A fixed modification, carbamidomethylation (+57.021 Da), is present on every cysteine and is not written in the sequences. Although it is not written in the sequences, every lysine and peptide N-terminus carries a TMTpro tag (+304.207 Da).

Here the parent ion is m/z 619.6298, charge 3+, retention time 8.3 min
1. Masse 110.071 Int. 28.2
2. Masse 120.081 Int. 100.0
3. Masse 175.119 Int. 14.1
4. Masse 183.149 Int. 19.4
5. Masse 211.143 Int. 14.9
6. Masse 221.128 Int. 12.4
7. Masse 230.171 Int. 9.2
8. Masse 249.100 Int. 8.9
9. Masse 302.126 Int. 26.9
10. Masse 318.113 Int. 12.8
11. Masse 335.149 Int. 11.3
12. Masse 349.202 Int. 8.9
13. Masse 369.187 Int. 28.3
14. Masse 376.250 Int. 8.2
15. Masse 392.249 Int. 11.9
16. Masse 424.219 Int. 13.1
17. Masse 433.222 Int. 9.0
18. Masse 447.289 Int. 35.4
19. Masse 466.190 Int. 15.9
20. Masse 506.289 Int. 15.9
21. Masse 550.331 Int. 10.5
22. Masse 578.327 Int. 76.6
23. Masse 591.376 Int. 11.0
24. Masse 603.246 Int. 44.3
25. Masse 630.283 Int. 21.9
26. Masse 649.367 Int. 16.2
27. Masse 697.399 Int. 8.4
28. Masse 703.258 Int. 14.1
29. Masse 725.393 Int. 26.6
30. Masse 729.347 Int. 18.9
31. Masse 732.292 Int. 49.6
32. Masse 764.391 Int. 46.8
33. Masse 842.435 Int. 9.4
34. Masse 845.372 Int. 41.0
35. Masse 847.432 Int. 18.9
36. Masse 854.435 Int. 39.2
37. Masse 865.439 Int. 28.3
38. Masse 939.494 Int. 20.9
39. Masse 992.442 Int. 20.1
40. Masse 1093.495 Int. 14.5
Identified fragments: 175.12 (y_1 +R); 335.15 (y_2 +C); 466.19 (y_3 +M); 603.25 (y_4 +H); 302.13 (y_4++); 732.29 (y_5 +E); 845.37 (y_6 +L); 992.44 (y_7 +F); 1093.50 (y_8 +T); 376.25 (b_1 +A); 447.29 (b_2 +A); 578.33 (b_3 +M); 649.37 (b_4 +A); 764.39 (b_5 +D); 865.44 (b_6 +T); 847.43 (b_6-H2O); 550.33 (a_3); 318.11 (internal MAD); 110.07 (imm. H); 120.08 (imm. F)
Proposed sequence: AAMADTFLEHMCR (99%)
Modified residues: only the fixed ones
Formula: C72[13C]7H126N20[15N]2O23S3
Mass error: -1.5 ppm
Share of listed intensity explained: 66%
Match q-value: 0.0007
Taxon: Homo sapiens
Peptide ends: one end was not made by the enzyme
Stretches of unproven order: none

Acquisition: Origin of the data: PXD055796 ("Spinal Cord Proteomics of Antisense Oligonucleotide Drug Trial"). Biological source: Homo sapiens. Enzyme: trypsin. Spectra from Orbitrap Astral, fragmentation method HCD.